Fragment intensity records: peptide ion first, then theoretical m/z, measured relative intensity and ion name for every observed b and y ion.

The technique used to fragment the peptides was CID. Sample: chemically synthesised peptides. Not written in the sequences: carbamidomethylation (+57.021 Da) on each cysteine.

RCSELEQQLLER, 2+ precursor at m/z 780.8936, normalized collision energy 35
	m=304.162 h=819 (y2+)
	m=317.139 h=974 (b2+)
	m=388.174 h=236 (b6++)
	m=404.171 h=347 (b3+)
	m=417.246 h=1658 (y3+)
	m=452.203 h=647 (b7++)
	m=514.790 h=466 (y8++)
	m=516.232 h=1260 (b8++)
	m=530.330 h=1145 (y4+)
	m=533.214 h=4523 (b4+)
	m=572.774 h=1234 (b9++)
	m=579.312 h=499 (y9++)
	m=629.316 h=445 (b10++)
	m=646.298 h=4345 (b5+)
	m=658.388 h=839 (y5+)
	m=702.843 h=354 (y11++)
	m=775.340 h=5922 (b6+)
	m=786.447 h=3571 (y6+)
	m=903.399 h=2817 (b7+)
	m=915.489 h=1858 (y7+)
	m=1028.573 h=6220 (y8+)
	m=1031.458 h=4050 (b8+)
	m=1144.542 h=4582 (b9+)
	m=1157.616 h=1760 (y9+)
	m=1244.648 h=3925 (y10+)
	m=1257.626 h=3352 (b10+)
	m=1386.668 h=9999 (b11+)
	m=1404.679 h=4550 (y11+)

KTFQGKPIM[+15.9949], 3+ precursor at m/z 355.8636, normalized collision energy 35
	m=166.053 h=4714 (y1+)
	m=189.113 h=183 (b3++)
	m=230.150 h=867 (b2+)
	m=252.646 h=106 (y4++)
	m=253.142 h=2602 (b4++)
	m=279.137 h=121 (y2+)
	m=281.653 h=582 (b5++)
	m=345.186 h=1291 (y6++)
	m=345.700 h=1291 (b6++)
	m=376.190 h=1442 (y3+)
	m=377.218 h=1416 (b3+)
	m=394.227 h=2280 (b7++)
	m=418.720 h=489 (y7++)
	m=450.769 h=9999 (b8++)
	m=469.244 h=395 (y8++)
	m=504.285 h=607 (y4+)
	m=505.277 h=2245 (b4+)
	m=561.307 h=4062 (y5+)
	m=562.298 h=1623 (b5+)
	m=689.365 h=53 (y6+)
	m=690.393 h=61 (b6+)

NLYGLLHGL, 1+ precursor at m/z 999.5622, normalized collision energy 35
	m=326.182 h=2159 (y3+)
	m=391.198 h=125 (b3+)
	m=439.266 h=1105 (y4+)
	m=448.219 h=214 (b4+)
	m=552.350 h=353 (y5+)
	m=561.303 h=831 (b5+)
	m=609.372 h=1794 (y6+)
	m=674.387 h=1324 (b6+)
	m=772.435 h=2390 (y7+)
	m=811.446 h=9999 (b7+)
	m=868.468 h=5322 (b8+)
	m=885.519 h=643 (y8+)

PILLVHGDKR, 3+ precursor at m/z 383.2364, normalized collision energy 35
	m=152.111 h=8 (y2++)
	m=175.119 h=392 (y1+)
	m=209.624 h=13 (y3++)
	m=211.144 h=1056 (b2+)
	m=238.135 h=122 (y4++)
	m=303.214 h=2986 (y2+)
	m=306.664 h=781 (y5++)
	m=324.228 h=305 (b3+)
	m=337.223 h=886 (b6++)
	m=356.198 h=506 (y6++)
	m=365.734 h=228 (b7++)
	m=412.741 h=772 (y7++)
	m=418.241 h=81 (y3+)
	m=423.248 h=2793 (b8++)
	m=437.312 h=292 (b4+)
	m=469.283 h=9999 (y8++)
	m=475.262 h=742 (y4+)
	m=487.295 h=537 (b9++)
	m=525.825 h=2600 (y9++)
	m=536.381 h=245 (b5+)
	m=612.321 h=308 (y5+)
	m=673.440 h=39 (b6+)
	m=711.390 h=124 (y6+)
	m=730.461 h=3 (b7+)
	m=824.474 h=38 (y7+)
	m=845.488 h=48 (b8+)

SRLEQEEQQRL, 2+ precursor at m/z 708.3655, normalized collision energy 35
	m=244.140 h=1433 (b2+)
	m=288.203 h=828 (y2+)
	m=337.185 h=79 (y5++)
	m=357.224 h=600 (b3+)
	m=372.188 h=189 (b6++)
	m=416.262 h=1422 (y3+)
	m=486.267 h=6391 (b4+)
	m=500.738 h=225 (b8++)
	m=530.257 h=237 (y8++)
	m=544.320 h=7123 (y4+)
	m=564.768 h=826 (b9++)
	m=614.326 h=2739 (b5+)
	m=642.818 h=9999 (b10++)
	m=664.849 h=652 (y10++)
	m=673.363 h=6889 (y5+)
	m=743.368 h=6952 (b6+)
	m=802.405 h=2326 (y6+)
	m=872.411 h=8100 (b7+)
	m=930.464 h=6147 (y7+)
	m=1000.469 h=2519 (b8+)
	m=1059.506 h=2422 (y8+)
	m=1128.528 h=2512 (b9+)
	m=1172.591 h=3816 (y9+)

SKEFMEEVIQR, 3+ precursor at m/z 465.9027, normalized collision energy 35
	m=152.092 h=61 (y2++)
	m=173.092 h=413 (b3++)
	m=175.119 h=905 (y1+)
	m=208.634 h=1247 (y3++)
	m=216.134 h=1113 (b2+)
	m=258.169 h=1484 (y4++)
	m=303.178 h=3654 (y2+)
	m=312.147 h=597 (b5++)
	m=322.690 h=679 (y5++)
	m=345.177 h=279 (b3+)
	m=376.668 h=2110 (b6++)
	m=387.211 h=995 (y6++)
	m=416.262 h=9999 (y3+)
	m=441.189 h=3816 (b7++)
	m=452.731 h=867 (y7++)
	m=490.723 h=6118 (b8++)
	m=492.245 h=743 (b4+)
	m=515.330 h=2939 (y4+)
	m=526.266 h=267 (y8++)
	m=547.265 h=2210 (b9++)
	m=590.787 h=560 (y9++)
	m=611.295 h=1561 (b10++)
	m=623.286 h=1396 (b5+)
	m=644.373 h=1808 (y5+)
	m=654.834 h=266 (y10++)
	m=752.328 h=912 (b6+)
	m=773.415 h=409 (y6+)
	m=881.371 h=1647 (b7+)
	m=904.456 h=10 (y7+)
	m=980.439 h=901 (b8+)
	m=1093.523 h=44 (b9+)

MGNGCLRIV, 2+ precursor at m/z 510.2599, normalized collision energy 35
	m=189.069 h=304 (b2+)
	m=231.170 h=787 (y2+)
	m=303.112 h=640 (b3+)
	m=330.697 h=65 (y5++)
	m=359.207 h=33 (y6++)
	m=360.134 h=341 (b4+)
	m=387.271 h=2491 (y3+)
	m=395.178 h=612 (b7++)
	m=416.229 h=1219 (y7++)
	m=444.740 h=715 (y8++)
	m=451.720 h=9999 (b8++)
	m=520.164 h=66 (b5+)
	m=633.248 h=369 (b6+)
	m=660.386 h=1036 (y5+)
	m=717.408 h=1744 (y6+)
	m=789.349 h=1573 (b7+)
	m=831.451 h=938 (y7+)
	m=888.472 h=1111 (y8+)
	m=902.434 h=895 (b8+)

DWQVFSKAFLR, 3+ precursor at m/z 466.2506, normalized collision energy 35
	m=175.119 h=51 (y1+)
	m=218.139 h=29 (y3++)
	m=253.658 h=16 (y4++)
	m=288.203 h=170 (y2+)
	m=302.114 h=1241 (b2+)
	m=317.705 h=137 (y5++)
	m=361.221 h=357 (y6++)
	m=430.172 h=319 (b3+)
	m=435.271 h=1802 (y3+)
	m=446.222 h=283 (b7++)
	m=481.740 h=121 (b8++)
	m=484.290 h=2739 (y8++)
	m=506.309 h=430 (y4+)
	m=529.241 h=216 (b4+)
	m=548.319 h=9999 (y9++)
	m=555.274 h=107 (b9++)
	m=611.816 h=26 (b10++)
	m=634.404 h=35 (y5+)
	m=641.359 h=100 (y10++)
	m=676.309 h=108 (b5+)
	m=721.436 h=43 (y6+)
	m=763.341 h=72 (b6+)
	m=868.504 h=39 (y7+)
	m=891.436 h=41 (b7+)
	m=962.473 h=38 (b8+)
	m=967.572 h=3 (y8+)
	m=1095.631 h=1 (y9+)
	m=1109.542 h=4 (b9+)

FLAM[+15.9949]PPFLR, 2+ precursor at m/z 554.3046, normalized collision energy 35
	m=175.119 h=67 (y1+)
	m=261.160 h=1338 (b2+)
	m=266.666 h=41 (y4++)
	m=288.203 h=77 (y2+)
	m=315.192 h=531 (y5++)
	m=332.197 h=1229 (b3+)
	m=388.710 h=418 (y6++)
	m=424.228 h=2822 (y7++)
	m=435.271 h=38 (y3+)
	m=479.232 h=3962 (b4+)
	m=532.324 h=290 (y4+)
	m=576.285 h=72 (b5+)
	m=629.377 h=9999 (y5+)
	m=673.338 h=37 (b6+)
	m=776.412 h=1633 (y6+)
	m=820.406 h=56 (b7+)
	m=847.449 h=4106 (y7+)
	m=933.490 h=215 (b8+)
	m=960.534 h=64 (y8+)

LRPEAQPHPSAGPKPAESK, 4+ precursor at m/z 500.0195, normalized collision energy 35
	m=147.113 h=99 (y1+)
	m=184.126 h=7 (b3++)
	m=234.145 h=3969 (y2+)
	m=248.648 h=12 (b4++)
	m=252.813 h=766 (y7+++)
	m=266.142 h=669 (y5++)
	m=270.192 h=852 (b2+)
	m=271.820 h=36 (y8+++)
	m=284.166 h=522 (b5++)
	m=310.503 h=26 (b8+++)
	m=330.190 h=36 (y6++)
	m=348.195 h=1080 (b6++)
	m=356.861 h=166 (y11+++)
	m=363.187 h=133 (y3+)
	m=367.245 h=156 (b3+)
	m=371.865 h=63 (b10+++)
	m=378.716 h=105 (y7++)
	m=395.544 h=40 (b11+++)
	m=396.722 h=185 (b7++)
	m=402.547 h=298 (y12+++)
	m=407.227 h=181 (y8++)
	m=414.551 h=34 (b12+++)
	m=434.225 h=256 (y4+)
	m=434.898 h=2370 (y13+++)
	m=442.745 h=569 (y9++)
	m=465.251 h=1608 (b8++)
	m=477.584 h=256 (y14+++)
	m=486.261 h=390 (y10++)
	m=489.600 h=709 (b14+++)
	m=496.288 h=80 (b4+)
	m=501.263 h=12 (y15+++)
	m=521.951 h=116 (b15+++)
	m=531.277 h=2191 (y5+)
	m=534.788 h=4328 (y11++)
	m=544.278 h=135 (y16+++)
	m=545.630 h=254 (b16+++)
	m=557.294 h=541 (b10++)
	m=567.325 h=793 (b5+)
	m=576.629 h=1230 (y17+++)
	m=588.644 h=9999 (b17+++)
	m=592.812 h=956 (b11++)
	m=603.317 h=545 (y12++)
	m=617.655 h=1059 (b18+++)
	m=621.323 h=5410 (b12++)
	m=651.844 h=4128 (y13++)
	m=659.372 h=98 (y6+)
	m=669.849 h=671 (b13++)
	m=695.383 h=2293 (b6+)
	m=733.897 h=1577 (b14++)
	m=751.392 h=151 (y15++)
	m=756.425 h=104 (y7+)
	m=792.436 h=49 (b7+)
	m=813.446 h=80 (y8+)
	m=884.484 h=66 (y9+)
	m=929.495 h=532 (b8+)
	m=971.516 h=52 (y10+)
	m=1068.568 h=587 (y11+)
	m=1113.580 h=13 (b10+)
	m=1184.617 h=25 (b11+)
	m=1241.639 h=32 (b12+)